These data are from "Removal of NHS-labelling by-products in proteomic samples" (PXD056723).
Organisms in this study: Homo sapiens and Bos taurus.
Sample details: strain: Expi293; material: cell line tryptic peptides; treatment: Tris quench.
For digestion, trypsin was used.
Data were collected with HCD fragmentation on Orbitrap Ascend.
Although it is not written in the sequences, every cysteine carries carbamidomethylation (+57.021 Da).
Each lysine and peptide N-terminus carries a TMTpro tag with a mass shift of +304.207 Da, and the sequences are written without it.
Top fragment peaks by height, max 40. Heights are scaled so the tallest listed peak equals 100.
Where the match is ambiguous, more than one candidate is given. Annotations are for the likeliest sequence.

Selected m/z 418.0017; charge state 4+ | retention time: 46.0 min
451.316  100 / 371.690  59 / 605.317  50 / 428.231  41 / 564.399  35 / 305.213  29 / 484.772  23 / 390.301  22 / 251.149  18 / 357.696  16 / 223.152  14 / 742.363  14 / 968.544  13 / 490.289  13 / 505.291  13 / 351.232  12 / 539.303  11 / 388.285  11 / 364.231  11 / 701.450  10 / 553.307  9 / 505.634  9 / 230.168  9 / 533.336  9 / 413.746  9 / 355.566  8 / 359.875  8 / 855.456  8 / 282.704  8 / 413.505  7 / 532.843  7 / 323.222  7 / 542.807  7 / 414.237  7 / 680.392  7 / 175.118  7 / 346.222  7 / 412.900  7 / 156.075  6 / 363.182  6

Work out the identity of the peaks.
y1 451.316, b4^2 371.690, b3 605.317, b5^2 428.231, y2 564.399, tag ion 305.213, b6^2 484.772, int(HL) 251.149, int(HL-CO) 223.152, b6 968.544, b2 490.289, y3^2 351.232, int(HLL) 364.231, y3 701.450, b7^2 553.307, precursor-NH3^4 413.746, y6^3 355.566, b5 855.456, y2^2 282.704, precursor-H2O^4 413.505, y6^2 532.843, b4-NH3^2 363.182

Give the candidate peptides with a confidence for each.
NADHLLHLK (99%)

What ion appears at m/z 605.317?
m/z 605.317 is b3: the first 3 residues (NAD), charge 1+.

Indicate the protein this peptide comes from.
U3 small nucleolar RNA-associated protein 4 homolog (UTP4, Q969X6, Homo sapiens), residues 378 to 386; number of other genes with the same peptide: 1.